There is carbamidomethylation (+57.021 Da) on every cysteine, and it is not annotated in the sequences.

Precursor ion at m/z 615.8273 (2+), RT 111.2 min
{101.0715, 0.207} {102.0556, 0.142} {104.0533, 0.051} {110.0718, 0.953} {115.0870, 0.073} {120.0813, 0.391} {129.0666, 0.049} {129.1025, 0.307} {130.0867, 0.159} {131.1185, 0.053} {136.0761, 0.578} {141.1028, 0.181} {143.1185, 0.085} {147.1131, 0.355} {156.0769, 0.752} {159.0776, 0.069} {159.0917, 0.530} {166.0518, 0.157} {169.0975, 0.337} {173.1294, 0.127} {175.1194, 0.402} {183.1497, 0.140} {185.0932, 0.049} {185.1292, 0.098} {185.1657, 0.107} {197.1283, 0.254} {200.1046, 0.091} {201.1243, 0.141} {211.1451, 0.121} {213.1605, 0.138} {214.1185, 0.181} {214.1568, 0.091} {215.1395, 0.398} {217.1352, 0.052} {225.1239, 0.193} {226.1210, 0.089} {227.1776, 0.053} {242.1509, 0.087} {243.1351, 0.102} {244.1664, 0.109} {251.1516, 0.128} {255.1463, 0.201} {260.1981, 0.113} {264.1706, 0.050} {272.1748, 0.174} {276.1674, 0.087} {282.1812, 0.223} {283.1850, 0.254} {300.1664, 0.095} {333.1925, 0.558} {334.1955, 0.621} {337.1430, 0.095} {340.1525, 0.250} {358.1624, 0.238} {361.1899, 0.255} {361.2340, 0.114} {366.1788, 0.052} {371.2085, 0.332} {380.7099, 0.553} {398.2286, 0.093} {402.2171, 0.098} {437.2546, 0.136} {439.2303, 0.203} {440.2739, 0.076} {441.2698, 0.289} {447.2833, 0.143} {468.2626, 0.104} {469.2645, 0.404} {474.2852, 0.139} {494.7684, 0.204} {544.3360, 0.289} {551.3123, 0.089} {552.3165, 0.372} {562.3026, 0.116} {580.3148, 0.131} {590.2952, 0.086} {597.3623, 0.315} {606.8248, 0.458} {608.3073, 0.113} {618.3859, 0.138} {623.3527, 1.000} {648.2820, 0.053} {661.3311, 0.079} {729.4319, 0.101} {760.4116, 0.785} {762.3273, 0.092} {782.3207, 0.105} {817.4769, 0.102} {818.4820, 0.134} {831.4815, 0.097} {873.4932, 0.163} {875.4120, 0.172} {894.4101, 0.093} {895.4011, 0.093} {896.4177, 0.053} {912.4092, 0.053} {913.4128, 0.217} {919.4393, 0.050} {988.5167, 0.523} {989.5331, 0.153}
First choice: ELDLHALYTR
Reliability: 0.99
Monoisotopic mass: 1229.6404 Da | Error: -0.3 ppm | Share of listed intensity explained: 40% | Protein match: AT-rich interaction domain 2 (ARID2, A0A8V0YTV6) | Location: 44-53 | Organism: Gallus gallus | Measured neutral mass: 1229.640 Da | Order not shown by the fragments: none
Annotated peaks: {"623.3527": "y5", "110.0718": "immonium H", "760.4116": "y6", "136.0761": "immonium Y", "380.7099": "y6 2+", "988.5167": "y8", "606.8248": "prec-H2O 2+", "175.1194": "y1", "215.1395": "a2", "552.3165": "y4", "340.1525": "b3-H2O", "358.1624": "b3", "494.7684": "y8 2+", "439.2303": "y3", "225.1239": "b2-H2O", "873.4932": "y7", "102.0556": "a1", "437.2546": "y7 2+", "580.3148": "a5", "608.3073": "b5", "243.1351": "b2", "551.3123": "y9 2+", "276.1674": "y2", "590.2952": "b5-H2O", "661.3311": "b6-H2O", "366.1788": "internal DLH"}

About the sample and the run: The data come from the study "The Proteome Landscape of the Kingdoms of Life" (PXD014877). The sample was digested using trypsin. Which instrument and fragmentation? Q Exactive and HCD.